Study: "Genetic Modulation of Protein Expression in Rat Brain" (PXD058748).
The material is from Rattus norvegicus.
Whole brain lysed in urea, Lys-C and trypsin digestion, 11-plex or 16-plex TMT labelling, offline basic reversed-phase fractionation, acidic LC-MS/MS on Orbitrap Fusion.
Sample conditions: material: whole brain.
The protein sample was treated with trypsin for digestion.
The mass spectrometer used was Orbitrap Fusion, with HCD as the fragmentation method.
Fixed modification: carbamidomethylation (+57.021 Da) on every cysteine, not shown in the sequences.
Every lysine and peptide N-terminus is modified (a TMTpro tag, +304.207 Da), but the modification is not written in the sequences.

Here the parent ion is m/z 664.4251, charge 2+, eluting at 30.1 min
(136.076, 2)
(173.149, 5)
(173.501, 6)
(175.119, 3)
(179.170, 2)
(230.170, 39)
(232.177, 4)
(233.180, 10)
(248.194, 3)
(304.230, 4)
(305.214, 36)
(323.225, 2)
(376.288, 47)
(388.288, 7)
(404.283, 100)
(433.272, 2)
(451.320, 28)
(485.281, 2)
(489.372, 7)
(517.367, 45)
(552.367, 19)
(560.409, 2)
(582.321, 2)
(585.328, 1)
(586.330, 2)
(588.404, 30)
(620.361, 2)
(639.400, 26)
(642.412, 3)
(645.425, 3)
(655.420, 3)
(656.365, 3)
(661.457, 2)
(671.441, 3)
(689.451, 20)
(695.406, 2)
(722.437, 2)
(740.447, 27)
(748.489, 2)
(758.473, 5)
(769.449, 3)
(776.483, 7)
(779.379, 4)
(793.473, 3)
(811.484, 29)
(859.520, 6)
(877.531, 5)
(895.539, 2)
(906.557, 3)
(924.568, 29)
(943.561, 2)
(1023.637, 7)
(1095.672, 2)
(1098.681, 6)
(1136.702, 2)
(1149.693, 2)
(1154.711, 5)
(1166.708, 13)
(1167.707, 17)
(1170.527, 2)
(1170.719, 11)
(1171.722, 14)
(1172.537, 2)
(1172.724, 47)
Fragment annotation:
mz,ion
451.320,y(1) +K
552.367,y(2) +T
639.400,y(3) +S
740.447,y(4) +T
811.484,y(5) +A
924.568,y(6) +L
404.283,b(1) +V
517.367,b(2) +L
588.404,b(3) +A
689.451,b(4) +T
776.483,b(5) +S
877.531,b(6) +T
722.437,y(4)-H2O
793.473,y(5)-H2O
906.557,y(6)-H2O
671.441,b(4)-H2O
758.473,b(5)-H2O
859.520,b(6)-H2O
376.288,a(1)
489.372,a(2)
560.409,a(3)
661.457,a(4)
748.489,a(5)
655.420,precursor-H2O²⁺
305.214,cleaved tag
Best hit: VLATSTK
Assignment confidence: 80%
Lower-ranked matches: VIATSTK, 20%
Leucine and isoleucine cannot be told apart here.
Measured neutral mass: 1326.836 Da